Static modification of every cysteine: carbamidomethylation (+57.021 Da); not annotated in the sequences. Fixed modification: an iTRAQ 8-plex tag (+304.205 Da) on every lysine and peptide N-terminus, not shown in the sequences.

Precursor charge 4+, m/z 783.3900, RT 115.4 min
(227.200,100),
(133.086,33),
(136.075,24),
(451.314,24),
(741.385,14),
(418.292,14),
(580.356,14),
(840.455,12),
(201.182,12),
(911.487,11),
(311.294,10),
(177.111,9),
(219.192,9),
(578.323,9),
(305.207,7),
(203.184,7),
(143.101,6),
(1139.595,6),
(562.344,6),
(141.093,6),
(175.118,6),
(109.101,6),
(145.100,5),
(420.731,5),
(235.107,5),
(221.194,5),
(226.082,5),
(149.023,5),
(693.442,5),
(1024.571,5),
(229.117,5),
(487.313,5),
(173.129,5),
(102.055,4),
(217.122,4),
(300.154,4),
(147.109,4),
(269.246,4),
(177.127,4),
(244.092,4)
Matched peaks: y1 +K = 451.314, y2 +E = 580.356, b1 +L = 418.292, b2 +C = 578.323, b3 +Y = 741.385, b4 +V = 840.455, b5 +A = 911.487, b6 +L = 1024.571, b7 +D = 1139.595, y2-18 = 562.344, internal-ALD = 300.154, imm(E) = 102.055, imm(Y) = 136.075, whole tag = 305.207
Sequence: LCYVALDSEQEMAM(ox)AASSSSVEK - 0.45; else LCYVALDSEQEM(ox)AMAASSSSVEK - 0.40
Neutral mass: 3129.531 Da

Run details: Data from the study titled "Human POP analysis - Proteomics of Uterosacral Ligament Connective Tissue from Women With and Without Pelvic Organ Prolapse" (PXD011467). Sample organism: Homo sapiens. Sample conditions: material: uterosacral ligament connective tissue. Digest: trypsin. Data acquired on Q Exactive.